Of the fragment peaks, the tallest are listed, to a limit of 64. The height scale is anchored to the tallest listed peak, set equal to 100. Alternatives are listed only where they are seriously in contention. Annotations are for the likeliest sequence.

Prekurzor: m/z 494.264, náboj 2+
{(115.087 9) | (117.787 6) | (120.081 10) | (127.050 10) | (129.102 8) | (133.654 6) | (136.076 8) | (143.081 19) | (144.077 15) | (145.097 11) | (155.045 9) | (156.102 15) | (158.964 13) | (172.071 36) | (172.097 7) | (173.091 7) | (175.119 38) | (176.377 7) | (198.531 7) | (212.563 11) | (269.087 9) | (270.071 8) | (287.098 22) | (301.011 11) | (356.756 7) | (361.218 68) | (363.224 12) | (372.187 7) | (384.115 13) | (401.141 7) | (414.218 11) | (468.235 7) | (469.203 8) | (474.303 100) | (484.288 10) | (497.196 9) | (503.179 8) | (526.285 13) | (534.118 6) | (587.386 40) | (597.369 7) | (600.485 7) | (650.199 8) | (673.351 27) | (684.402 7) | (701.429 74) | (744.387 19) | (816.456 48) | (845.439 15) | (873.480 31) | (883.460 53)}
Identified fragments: 144.077 a2, 155.045 b2-NH3, 172.071 b2, 175.119 y1, 269.087 b3-H2O, 270.071 b3-NH3, 287.098 b3, 361.218 y2, 384.115 b4-NH3, 401.141 b4, 474.303 y3, 497.196 b5-NH3, 587.386 y4, 684.402 y5-NH3, 701.429 y5, 816.456 y6, 873.480 y7
Best hit: NGDNLIK(cm)R (confidence 75%)

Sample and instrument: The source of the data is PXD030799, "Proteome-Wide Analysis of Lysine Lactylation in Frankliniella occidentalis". The specimen is from Frankliniella sp. BIOUG14947-G11. Sample conditions: material: whole insect; extract: anti-lactyllysine immunoaffinity enrichment. The digestion used trypsin. Measured on Q Exactive HF (HCD).